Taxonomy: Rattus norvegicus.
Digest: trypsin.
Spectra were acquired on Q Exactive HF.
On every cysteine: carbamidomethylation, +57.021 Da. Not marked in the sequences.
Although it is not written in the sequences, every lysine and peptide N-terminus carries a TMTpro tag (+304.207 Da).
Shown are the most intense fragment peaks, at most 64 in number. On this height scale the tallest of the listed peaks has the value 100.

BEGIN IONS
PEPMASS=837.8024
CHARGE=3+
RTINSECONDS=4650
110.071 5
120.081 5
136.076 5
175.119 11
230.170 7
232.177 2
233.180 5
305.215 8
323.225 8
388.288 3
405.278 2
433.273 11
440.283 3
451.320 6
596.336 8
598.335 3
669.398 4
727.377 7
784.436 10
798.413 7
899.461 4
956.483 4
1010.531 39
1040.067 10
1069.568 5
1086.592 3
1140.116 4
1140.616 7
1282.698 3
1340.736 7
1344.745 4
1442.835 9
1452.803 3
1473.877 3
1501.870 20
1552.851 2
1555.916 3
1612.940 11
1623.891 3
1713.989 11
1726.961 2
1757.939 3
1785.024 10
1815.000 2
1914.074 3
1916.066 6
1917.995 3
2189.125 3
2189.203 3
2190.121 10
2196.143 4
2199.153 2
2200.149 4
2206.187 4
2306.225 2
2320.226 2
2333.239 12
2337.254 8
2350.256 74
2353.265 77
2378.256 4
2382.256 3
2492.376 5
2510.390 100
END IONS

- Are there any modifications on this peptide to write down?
  No, nothing to report.

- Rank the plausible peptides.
  QYMATGLKPESVYLFR
P(correct): 0.99

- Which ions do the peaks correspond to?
  120.08 (imm. F), 136.08 (imm. Y), 175.12 (y1), 305.22 (cleaved tag), 405.28 (a1), 433.27 (b1), 596.34 (b2), 598.34 (y4), 727.38 (b3), 784.44 (y6), 798.41 (b4), 899.46 (b5), 956.48 (b6), 1010.53 (y8), 1040.07 (y15^2), 1069.57 (b7), 1442.84 (y9), 1473.88 (a8), 1501.87 (b8), 1555.92 (y10), 1612.94 (y11), 1713.99 (y12), 1785.02 (y13), 1815.00 (b11), 1914.07 (b12), 1916.07 (y14)